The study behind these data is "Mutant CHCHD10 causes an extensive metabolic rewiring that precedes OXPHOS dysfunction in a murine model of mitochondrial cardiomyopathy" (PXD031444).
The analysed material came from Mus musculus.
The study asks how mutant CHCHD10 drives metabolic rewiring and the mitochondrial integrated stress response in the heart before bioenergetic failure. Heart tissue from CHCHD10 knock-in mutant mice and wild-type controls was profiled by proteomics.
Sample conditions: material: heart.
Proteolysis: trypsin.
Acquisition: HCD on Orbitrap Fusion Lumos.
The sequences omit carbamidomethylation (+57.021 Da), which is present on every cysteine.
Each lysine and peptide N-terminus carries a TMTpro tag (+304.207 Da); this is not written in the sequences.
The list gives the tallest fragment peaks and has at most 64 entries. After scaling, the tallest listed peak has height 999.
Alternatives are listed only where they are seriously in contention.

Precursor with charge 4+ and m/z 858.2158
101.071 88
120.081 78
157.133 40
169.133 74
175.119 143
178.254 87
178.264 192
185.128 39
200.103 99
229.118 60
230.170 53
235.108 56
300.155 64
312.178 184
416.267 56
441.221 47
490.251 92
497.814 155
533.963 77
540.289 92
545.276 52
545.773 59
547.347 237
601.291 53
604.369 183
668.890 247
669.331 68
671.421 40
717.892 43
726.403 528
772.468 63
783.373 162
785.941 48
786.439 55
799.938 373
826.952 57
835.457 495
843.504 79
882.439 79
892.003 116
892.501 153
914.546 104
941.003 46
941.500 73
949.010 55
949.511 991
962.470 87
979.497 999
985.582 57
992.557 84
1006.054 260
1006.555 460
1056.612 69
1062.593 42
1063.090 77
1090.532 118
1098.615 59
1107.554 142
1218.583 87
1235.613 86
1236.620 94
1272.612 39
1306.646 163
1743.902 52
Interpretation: QKEVNEN(deam)FAIDLIAQQPVNEVEHR (98%)
PTMs: deamidation on N7
Formula: C138[13C]14H243N37[15N]4O48
Calculated mass: 3428.8185 Da
Precursor error: +4.5 ppm
Bond coverage: 21 of 23
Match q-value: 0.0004
Protein match: NADH dehydrogenase [ubiquinone] iron-sulfur protein 6, mitochondrial (Ndufs6, P52503)
Peak annotations: immonium Q (101.07) | immonium F (120.08) | int AI-28 (157.13) | y1 (175.12) | int AI (185.13) | int AQ (200.10) | int EV (229.12) | int AID (300.16) | y2 (312.18) | y3 (441.22) | y8^2 (490.25) | b3^2 (497.81) | y4 (540.29) | y9-18^2 (545.28) | y9-17^2 (545.77) | b4^2 (547.35) | b5^2 (604.37) | b6^2 (668.89) | y5 (669.33) | b7-17^2 (717.89) | b7^2 (726.40) | y6 (783.37) | b8^2 (799.94) | b9^2 (835.46) | y7 (882.44) | b10^2 (892.00) | b10^2 M+1 (892.50) | b11-17^2 (941.00) | b11-17^2 M+1 (941.50) | b11^2 (949.51) | y8-17 (962.47) | y8 (979.50) | b12^2 (1006.05) | b12^2 M+1 (1006.56) | b13^2 (1062.59) | b13^2 M+1 (1063.09) | y9-17 (1090.53) | y9 (1107.55) | y10-17 (1218.58) | y10 (1235.61) | y10 M+1 (1236.62) | y11 (1306.65) | y15-17 (1743.90)